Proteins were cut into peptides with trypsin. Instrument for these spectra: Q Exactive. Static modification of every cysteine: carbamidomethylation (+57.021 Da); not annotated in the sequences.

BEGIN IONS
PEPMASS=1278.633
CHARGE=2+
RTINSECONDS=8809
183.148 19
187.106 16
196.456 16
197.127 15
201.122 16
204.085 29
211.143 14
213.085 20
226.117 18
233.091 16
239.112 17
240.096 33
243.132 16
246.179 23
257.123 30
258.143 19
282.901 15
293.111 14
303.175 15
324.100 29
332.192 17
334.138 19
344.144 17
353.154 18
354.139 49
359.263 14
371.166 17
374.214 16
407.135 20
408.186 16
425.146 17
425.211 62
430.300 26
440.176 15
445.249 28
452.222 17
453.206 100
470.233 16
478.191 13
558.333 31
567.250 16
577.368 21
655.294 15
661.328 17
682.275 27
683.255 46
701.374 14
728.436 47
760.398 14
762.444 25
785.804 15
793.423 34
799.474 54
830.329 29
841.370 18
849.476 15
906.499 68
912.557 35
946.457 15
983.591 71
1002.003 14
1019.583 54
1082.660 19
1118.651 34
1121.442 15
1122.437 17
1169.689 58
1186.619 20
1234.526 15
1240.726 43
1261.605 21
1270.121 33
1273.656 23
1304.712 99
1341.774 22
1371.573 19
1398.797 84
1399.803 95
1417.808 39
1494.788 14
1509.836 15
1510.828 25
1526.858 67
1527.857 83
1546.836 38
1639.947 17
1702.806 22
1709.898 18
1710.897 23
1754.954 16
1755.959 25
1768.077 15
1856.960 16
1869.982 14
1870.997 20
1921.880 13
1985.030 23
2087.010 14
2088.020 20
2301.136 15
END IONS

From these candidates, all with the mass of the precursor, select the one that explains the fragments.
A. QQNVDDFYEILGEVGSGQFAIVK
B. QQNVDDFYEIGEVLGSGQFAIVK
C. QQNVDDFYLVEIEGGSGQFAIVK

Candidate B: QQNVDDFYEIGEVLGSGQFAIVK. The matched b and y ions number 16 for A, 18 for B and 14 for C.

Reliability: near certain, 99%
Identified fragments: 239.112 is b2-H2O, 240.096 is b2-NH3, 246.179 is y2, 257.123 is b2, 258.143 is int LGS, 332.192 is int FAI, 353.154 is b3-H2O, 354.139 is b3-NH3, 359.263 is y3, 371.166 is b3, 430.300 is y4, 440.176 is int FYE, 452.222 is b4-H2O, 453.206 is b4-NH3, 470.233 is b4, 567.250 is b5-H2O, 577.368 is y5, 682.275 is b6-H2O, 683.255 is b6-NH3, 762.444 is y7, 830.329 is b7-NH3, 849.476 is y8, 906.499 is y9, 1019.583 is y10, 1118.651 is y11, 1121.442 is b9-H2O, 1122.437 is b9-NH3, 1234.526 is b10-H2O, 1270.121 is precursor-NH3++, 1304.712 is y13, 1417.808 is y14, 1546.836 is y15, 1709.898 is y16, 1710.897 is y16 M+1, 1856.960 is y17, 2087.010 is y19, 2088.020 is y19 M+1